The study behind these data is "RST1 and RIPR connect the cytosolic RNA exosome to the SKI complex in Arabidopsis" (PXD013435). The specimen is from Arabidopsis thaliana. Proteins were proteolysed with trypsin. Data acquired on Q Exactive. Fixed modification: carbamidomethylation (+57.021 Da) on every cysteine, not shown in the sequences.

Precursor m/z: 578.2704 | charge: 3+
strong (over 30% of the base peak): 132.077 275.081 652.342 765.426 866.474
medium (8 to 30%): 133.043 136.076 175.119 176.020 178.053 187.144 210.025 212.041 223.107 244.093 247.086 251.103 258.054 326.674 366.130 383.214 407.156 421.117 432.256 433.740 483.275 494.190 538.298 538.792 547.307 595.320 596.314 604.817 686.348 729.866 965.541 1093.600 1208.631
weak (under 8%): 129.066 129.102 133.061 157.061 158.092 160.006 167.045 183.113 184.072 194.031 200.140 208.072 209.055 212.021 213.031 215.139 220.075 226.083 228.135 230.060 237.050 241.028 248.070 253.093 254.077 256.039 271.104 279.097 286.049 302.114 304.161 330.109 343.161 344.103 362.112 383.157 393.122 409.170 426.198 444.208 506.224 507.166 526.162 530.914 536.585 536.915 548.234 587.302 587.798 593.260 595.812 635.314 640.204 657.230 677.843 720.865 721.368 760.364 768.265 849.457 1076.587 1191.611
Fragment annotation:
mz,ion
175.119,y1
304.161,y2
432.256,y3
595.320,y4
652.342,y5
326.674,y5^2
765.426,y6
383.214,y6^2
866.474,y7
433.740,y7^2
965.541,y8
483.275,y8^2
1093.600,y9
547.307,y9^2
1208.631,y10
604.817,y10^2
686.348,y11^2
729.866,y12^2
275.081,b2
362.112,b3
640.204,b5
768.265,b6
158.092,y1-NH3
635.314,y5-NH3
538.298,y9-H2O^2
538.792,y9-NH3^2
1191.611,y10-NH3
595.812,y10-H2O^2
720.865,y12-H2O^2
258.054,b2-NH3
344.103,b3-H2O
507.166,b4-H2O
247.086,a2
187.144,internal-TI-CO
200.140,internal-QV-CO
215.139,internal-TI
220.075,internal-CS-CO
223.107,internal-SY-CO
228.135,internal-QV
230.060,internal-CS-H2O
244.093,internal-DQ
248.070,internal-CS
251.103,internal-SY
279.097,internal-YD
343.161,internal-DQV
366.130,internal-SYD
407.156,internal-YDQ
444.208,internal-DQVT
494.190,internal-SYDQ
506.224,internal-YDQV
526.162,internal-CSYD
133.043,immonium C(cam)
136.076,immonium Y
721.368,y12-H2O^2 M+1
Match: NCSYDQVTIGYKER
Confidence in the match: 99%
Modifications: only the fixed ones
Molecular formula: C73H113N21O26S
Theoretical neutral mass: 1731.7886 Da
Error: +0.4 ppm
Backbone bonds with an ion: 12 of 13
Measured neutral mass: 1731.789 Da
Residues the ladder does not order: N1-C2